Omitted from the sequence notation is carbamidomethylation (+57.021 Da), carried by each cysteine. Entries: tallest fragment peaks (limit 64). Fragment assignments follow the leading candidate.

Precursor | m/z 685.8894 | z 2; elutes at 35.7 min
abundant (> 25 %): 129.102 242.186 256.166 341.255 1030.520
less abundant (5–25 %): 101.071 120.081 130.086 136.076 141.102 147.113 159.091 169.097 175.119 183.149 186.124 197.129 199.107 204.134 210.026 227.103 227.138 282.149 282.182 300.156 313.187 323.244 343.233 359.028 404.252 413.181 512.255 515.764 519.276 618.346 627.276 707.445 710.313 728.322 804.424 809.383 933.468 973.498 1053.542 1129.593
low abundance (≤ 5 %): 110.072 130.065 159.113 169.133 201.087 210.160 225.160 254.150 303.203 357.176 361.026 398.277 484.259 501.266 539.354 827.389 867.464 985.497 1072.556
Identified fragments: no ion series assigned
Top candidate: unassigned

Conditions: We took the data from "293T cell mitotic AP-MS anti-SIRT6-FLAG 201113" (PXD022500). Biological source: Homo sapiens. Sample conditions: strain: HEK293T; material: cells; treatment: paclitaxel (mitotic arrest); time: mitosis; medium: DMEM with 10% fetal bovine serum; extract: anti-FLAG immunoprecipitation, in-gel digest. Digestion of the proteins employed trypsin. MS2 spectra: HCD, acquired on Q Exactive HF.